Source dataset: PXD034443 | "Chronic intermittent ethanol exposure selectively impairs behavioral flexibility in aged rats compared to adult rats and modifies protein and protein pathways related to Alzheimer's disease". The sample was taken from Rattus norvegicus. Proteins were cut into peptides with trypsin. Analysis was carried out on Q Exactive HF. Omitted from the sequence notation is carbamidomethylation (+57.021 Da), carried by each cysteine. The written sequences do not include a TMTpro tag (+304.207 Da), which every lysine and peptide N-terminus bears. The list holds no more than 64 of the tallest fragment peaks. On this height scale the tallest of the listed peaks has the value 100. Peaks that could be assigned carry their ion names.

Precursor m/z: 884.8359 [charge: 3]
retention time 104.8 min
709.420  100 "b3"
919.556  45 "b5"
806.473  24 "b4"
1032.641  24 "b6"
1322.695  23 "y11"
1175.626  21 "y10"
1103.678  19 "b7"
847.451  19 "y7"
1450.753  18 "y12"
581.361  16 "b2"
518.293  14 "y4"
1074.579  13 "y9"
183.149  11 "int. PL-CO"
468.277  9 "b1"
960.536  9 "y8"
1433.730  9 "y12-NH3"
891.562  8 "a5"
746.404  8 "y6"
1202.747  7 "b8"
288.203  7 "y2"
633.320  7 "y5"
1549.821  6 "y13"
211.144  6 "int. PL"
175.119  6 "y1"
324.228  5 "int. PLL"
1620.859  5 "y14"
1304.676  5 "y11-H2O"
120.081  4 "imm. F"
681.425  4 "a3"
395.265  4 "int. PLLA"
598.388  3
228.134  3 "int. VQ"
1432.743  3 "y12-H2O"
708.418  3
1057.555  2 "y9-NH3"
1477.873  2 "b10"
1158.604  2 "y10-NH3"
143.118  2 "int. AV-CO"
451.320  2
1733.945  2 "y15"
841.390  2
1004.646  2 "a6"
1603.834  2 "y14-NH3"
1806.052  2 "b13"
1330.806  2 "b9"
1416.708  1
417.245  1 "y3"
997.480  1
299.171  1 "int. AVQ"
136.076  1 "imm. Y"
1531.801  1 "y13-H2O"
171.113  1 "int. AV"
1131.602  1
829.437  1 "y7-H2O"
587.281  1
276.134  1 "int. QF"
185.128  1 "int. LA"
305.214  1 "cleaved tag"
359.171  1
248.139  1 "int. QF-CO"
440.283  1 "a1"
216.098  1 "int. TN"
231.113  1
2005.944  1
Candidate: YLQPLLAVQFTNLTLDTEIR
P(correct): 0.99
Precursor error: -0.0 ppm; Intensity explained: 96%; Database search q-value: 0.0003; Protein: Sodium/potassium-transporting ATPase subunit beta-1 (Atp1b1, P07340); Species: Rattus norvegicus; Precursor neutral mass: 2651.486 Da